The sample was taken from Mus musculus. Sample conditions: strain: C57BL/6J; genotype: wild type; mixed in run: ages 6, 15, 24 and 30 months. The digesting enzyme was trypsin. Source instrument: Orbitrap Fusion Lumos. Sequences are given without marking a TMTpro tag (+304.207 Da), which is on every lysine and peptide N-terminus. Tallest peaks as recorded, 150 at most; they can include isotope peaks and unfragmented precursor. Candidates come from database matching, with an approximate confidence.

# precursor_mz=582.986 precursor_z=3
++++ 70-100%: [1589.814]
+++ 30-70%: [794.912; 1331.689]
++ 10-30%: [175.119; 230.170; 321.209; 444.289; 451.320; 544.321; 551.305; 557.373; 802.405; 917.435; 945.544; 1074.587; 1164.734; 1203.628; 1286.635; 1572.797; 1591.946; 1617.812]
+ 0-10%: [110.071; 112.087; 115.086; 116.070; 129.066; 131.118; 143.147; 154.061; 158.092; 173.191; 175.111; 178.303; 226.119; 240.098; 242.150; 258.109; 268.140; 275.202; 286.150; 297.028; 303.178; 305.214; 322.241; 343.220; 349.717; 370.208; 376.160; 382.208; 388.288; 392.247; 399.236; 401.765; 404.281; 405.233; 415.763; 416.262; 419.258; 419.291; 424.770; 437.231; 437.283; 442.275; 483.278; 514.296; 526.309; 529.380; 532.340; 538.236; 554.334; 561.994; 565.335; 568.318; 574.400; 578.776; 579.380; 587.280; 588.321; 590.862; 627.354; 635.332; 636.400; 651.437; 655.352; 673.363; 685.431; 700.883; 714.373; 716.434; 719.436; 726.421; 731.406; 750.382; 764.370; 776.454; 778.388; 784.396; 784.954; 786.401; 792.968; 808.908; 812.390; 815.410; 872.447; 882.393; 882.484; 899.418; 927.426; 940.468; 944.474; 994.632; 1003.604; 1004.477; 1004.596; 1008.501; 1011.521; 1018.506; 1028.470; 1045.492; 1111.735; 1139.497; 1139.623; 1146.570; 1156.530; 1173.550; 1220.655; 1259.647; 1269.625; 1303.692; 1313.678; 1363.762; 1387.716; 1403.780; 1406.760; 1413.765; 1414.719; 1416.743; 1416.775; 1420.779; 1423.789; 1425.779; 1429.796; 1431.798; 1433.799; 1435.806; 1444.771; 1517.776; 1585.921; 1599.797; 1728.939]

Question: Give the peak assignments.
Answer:
mz,ion
175.119,y1
303.178,y2
416.262,y3
544.321,y4
673.363,y5
802.405,y6
917.435,y7
1045.492,y8
1173.550,y9
587.280,y9^2
1286.635,y10
574.400,b2
415.763,b4^2
945.544,b5
1074.587,b6
1203.628,b7
1331.689,b8
1444.771,b9
158.092,y1-17
286.150,y2-17
399.236,y3-17
526.309,y4-18
655.352,y5-18
784.396,y6-18
899.418,y7-18
1028.470,y8-17
1156.530,y9-17
557.373,b2-17
685.431,b3-17
343.220,b3-17^2
1313.678,b8-18
714.373,b9-17^2
1303.692,a8
1416.775,a9
370.208,internal LQQ
112.087,imm R-17
305.214,tag ion

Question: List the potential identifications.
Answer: RLQQDEEQLQR
Confidence: 99%

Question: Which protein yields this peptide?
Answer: Trichohyalin (Tchh, A0A0B4J1F9), residues 555 to 565.

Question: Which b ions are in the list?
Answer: b2, b4, b5, b6, b7, b8 and b9.

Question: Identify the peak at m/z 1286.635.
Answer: m/z 1286.635 = y10; the last 10 residues (LQQDEEQLQR), charge 1+.

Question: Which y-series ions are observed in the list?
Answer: y1, y2, y3, y4, y5, y6, y7, y8, y9 and y10.